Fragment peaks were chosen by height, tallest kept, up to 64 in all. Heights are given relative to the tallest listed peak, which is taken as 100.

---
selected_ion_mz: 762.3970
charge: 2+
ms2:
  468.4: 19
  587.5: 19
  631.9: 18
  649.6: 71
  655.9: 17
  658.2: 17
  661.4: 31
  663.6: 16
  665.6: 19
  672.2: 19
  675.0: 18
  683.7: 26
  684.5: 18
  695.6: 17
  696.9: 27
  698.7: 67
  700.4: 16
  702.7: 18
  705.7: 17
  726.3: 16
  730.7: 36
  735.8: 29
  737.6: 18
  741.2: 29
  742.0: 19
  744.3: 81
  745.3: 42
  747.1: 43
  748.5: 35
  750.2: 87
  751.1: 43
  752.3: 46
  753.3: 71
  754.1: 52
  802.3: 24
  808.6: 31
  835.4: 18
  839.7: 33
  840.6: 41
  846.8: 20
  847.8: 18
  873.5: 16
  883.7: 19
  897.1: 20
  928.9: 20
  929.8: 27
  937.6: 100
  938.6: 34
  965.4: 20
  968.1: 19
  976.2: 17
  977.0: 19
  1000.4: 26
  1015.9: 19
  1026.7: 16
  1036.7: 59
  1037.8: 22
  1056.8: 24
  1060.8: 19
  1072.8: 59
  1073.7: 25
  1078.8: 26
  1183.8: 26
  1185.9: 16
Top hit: LLNFVEM(ox)NTTGLR
Posterior probability: 0.99
Theoretical neutral mass: 1522.7814 Da | Share of listed intensity explained: 25% | Cleavages seen: 7 of 12 | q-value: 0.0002 | Order taken from the database: N8-T9, T10-R13
Explained peaks:
b5 587.5
y11++ 649.6
y6 661.4
precursor-H2O++ 753.3
y7 808.6
y8 937.6
y8 13C 938.6
y9 1036.7
y9 13C 1037.8
b9 1078.8
y10 1183.8

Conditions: The sample was prepared from Selaginella moellendorffii. The sample: run type: fraction series; material: green tissue; extract: native protein extract, size exclusion chromatography; fraction: SEC fraction 04. Digest: trypsin. The mass spectrometer used for acquisition was Orbitrap Fusion Lumos. Fragment tolerance: 0.5 m/z.